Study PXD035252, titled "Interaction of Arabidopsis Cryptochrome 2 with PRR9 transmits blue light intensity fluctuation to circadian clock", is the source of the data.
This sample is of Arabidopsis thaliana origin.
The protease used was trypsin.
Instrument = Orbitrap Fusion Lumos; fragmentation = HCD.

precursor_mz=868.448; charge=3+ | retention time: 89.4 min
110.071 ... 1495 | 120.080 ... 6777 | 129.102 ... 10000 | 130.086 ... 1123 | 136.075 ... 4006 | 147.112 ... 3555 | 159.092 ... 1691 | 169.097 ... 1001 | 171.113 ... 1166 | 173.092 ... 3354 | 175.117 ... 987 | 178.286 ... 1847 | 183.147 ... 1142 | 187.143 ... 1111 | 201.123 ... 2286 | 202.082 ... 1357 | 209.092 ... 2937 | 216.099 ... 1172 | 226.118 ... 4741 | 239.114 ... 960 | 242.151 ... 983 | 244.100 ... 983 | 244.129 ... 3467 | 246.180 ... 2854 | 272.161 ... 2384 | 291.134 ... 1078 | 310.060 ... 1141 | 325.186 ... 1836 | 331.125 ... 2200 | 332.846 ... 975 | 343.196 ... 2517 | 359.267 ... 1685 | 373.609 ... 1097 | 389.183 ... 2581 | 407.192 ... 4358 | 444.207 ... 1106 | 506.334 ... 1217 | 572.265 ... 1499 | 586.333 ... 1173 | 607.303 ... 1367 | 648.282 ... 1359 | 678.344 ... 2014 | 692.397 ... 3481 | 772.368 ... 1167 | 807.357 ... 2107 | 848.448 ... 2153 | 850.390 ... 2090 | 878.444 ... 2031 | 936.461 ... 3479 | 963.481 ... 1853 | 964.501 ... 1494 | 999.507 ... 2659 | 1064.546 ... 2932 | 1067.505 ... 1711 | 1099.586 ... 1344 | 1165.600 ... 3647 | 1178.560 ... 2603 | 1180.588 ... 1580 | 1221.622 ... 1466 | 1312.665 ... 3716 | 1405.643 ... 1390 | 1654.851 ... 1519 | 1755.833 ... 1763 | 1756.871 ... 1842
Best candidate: DKYSLAAVTNDIFTKEDGEFLVK, 0.99
Backbone bonds with an ion: 16 of 22
What each peak is: 147.11 [y1], 246.18 [y2], 359.27 [y3], 506.33 [y4], 692.40 [y6], 936.46 [y8], 1064.55 [y9], 1165.60 [y10], 1312.67 [y11], 1654.85 [y14], 878.44 [y15 2+], 963.48 [y17 2+], 1180.59 [y21 2+], 244.13 [b2], 407.19 [b3], 607.30 [b5], 678.34 [b6], 848.45 [b8], 1178.56 [b11], 129.10 [y1-H2O], 130.09 [y1-NH3], 226.12 [b2-H2O], 389.18 [b3-H2O], 171.11 [internal-AV], 201.12 [internal-SL], 216.10 [internal-TN], 242.15 [internal-AAV], 272.16 [internal-SLA], 331.13 [internal-TND], 343.20 [internal-SLAA], 444.21 [internal-TNDI], 120.08 [F immonium], 136.08 [Y immonium]